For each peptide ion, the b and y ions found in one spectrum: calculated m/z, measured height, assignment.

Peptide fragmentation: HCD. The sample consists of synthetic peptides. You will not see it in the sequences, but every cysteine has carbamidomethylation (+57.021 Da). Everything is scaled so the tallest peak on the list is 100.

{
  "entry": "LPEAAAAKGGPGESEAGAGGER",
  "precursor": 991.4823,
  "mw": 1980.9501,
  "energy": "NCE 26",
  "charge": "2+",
  "peak_list": [[175.119, 6, "y1"], [211.144, 3, "b2"], [340.187, 4, "b3"], [411.224, 9, "b4"], [418.204, 4, "y4"], [482.261, 17, "b5"], [546.263, 5, "y6"], [553.298, 22, "b6"], [617.300, 10, "y7"], [624.335, 33, "b7"], [679.818, 8, "y15++"], [715.337, 6, "y16++"], [746.343, 2, "y8"], [750.856, 8, "y17++"], [752.430, 31, "b8"], [786.374, 11, "y18++"], [809.452, 17, "b9"], [821.893, 26, "y19++"], [833.375, 12, "y9"], [866.473, 19, "b10"], [886.414, 21, "y20++"], [934.940, 25, "y21++"], [1020.547, 2, "b12"], [1116.492, 27, "y12"], [1149.590, 6, "b13"], [1173.513, 31, "y13"], [1230.535, 100, "y14"], [1358.630, 37, "y15"], [1365.664, 5, "b15"], [1429.667, 20, "y16"], [1436.702, 4, "b16"], [1500.704, 16, "y17"], [1571.741, 5, "y18"], [1807.846, 4, "b21"]]
}

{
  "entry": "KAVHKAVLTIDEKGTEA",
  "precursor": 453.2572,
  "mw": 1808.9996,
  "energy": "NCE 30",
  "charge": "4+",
  "peak_list": [[200.139, 5, "b2"], [219.098, 2, "y2"], [282.684, 5, "b5++"], [283.189, 3, "b8+++"], [299.208, 11, "b3"], [316.871, 6, "b9+++"], [318.203, 7, "b6++"], [367.737, 23, "b7++"], [375.169, 2, "y7++"], [424.279, 39, "b8++"], [436.267, 29, "b4"], [474.803, 100, "b9++"], [505.262, 19, "y5"], [564.362, 5, "b5"], [574.325, 5, "b16+++"], [588.859, 21, "b11++"], [634.304, 20, "y6"], [635.399, 6, "b6"], [653.380, 15, "b12++"], [717.427, 3, "b13++"], [734.467, 11, "b7"], [749.331, 60, "y7"], [847.551, 7, "b8"], [862.415, 4, "y8"], [948.599, 5, "b9"], [1176.710, 2, "b11"], [1305.753, 2, "b12"]]
}

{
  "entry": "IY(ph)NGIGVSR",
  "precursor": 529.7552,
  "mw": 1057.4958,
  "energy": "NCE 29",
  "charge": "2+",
  "peak_list": [[175.119, 28, "y1"], [262.151, 16, "y2"], [357.121, 58, "b2"], [361.219, 2, "y3"], [418.241, 54, "y4"], [471.164, 7, "b3"], [528.185, 20, "b4"], [531.325, 11, "y5"], [588.346, 31, "y6"], [641.269, 2, "b5"], [702.389, 100, "y7"], [884.391, 7, "b8"], [945.419, 69, "y8"]]
}

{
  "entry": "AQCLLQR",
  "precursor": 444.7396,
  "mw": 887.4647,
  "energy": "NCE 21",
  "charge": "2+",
  "peak_list": [[175.119, 6, "y1"], [200.103, 45, "b2"], [303.178, 11, "y2"], [345.192, 9, "y5++"], [360.134, 11, "b3"], [409.221, 10, "y6++"], [473.218, 3, "b4"], [529.346, 19, "y4"], [586.302, 3, "b5"], [689.376, 100, "y5"]]
}

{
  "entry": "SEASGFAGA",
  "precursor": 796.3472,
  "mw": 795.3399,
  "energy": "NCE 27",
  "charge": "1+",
  "peak_list": [[147.076, 5, "y2"], [217.082, 24, "b2"], [218.114, 30, "y3"], [288.119, 52, "b3"], [365.182, 34, "y4"], [375.151, 19, "b4"], [422.203, 28, "y5"], [432.173, 34, "b5"], [509.235, 42, "y6"], [579.241, 100, "b6"], [580.273, 38, "y7"], [650.278, 91, "b7"], [707.299, 25, "b8"], [709.315, 3, "y8"]]
}

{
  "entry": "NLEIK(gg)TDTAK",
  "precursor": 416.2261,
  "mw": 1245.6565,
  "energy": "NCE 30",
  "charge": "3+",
  "peak_list": [[147.113, 36, "y1"], [218.150, 21, "y2"], [228.134, 32, "b2"], [268.140, 4, "y5++"], [319.198, 40, "y3"], [357.177, 18, "b3"], [389.209, 16, "y6++"], [434.225, 29, "y4"], [445.751, 20, "y7++"], [510.272, 4, "y8++"], [535.272, 100, "y5"], [566.814, 7, "y9++"], [777.410, 30, "y6"], [890.494, 11, "y7"]]
}

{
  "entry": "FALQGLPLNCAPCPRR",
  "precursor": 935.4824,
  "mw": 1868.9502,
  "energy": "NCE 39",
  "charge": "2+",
  "peak_list": [[175.119, 100, "y1"], [219.113, 91, "b2"], [332.197, 24, "b3"], [428.273, 13, "y3"], [517.277, 22, "b5"], [620.806, 61, "y10++"], [705.858, 14, "y12++"], [756.393, 16, "y6"], [826.430, 20, "y14++"], [861.948, 16, "y15++"], [1030.467, 11, "y8"], [1240.604, 54, "y10"], [1410.709, 11, "y12"]]
}

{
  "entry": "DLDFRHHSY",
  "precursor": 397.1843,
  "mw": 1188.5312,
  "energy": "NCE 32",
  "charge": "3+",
  "peak_list": [[182.081, 66, "y1"], [229.118, 14, "b2"], [269.113, 55, "y2"], [324.161, 8, "b5++"], [344.145, 4, "b3"], [350.170, 6, "y5++"], [406.172, 31, "y3"], [423.704, 69, "y6++"], [461.220, 6, "b7++"], [481.217, 100, "y7++"], [537.759, 11, "y8++"], [543.231, 7, "y4"], [647.315, 7, "b5"], [699.332, 5, "y5"], [784.374, 7, "b6"], [846.401, 3, "y6"], [961.427, 3, "y7"]]
}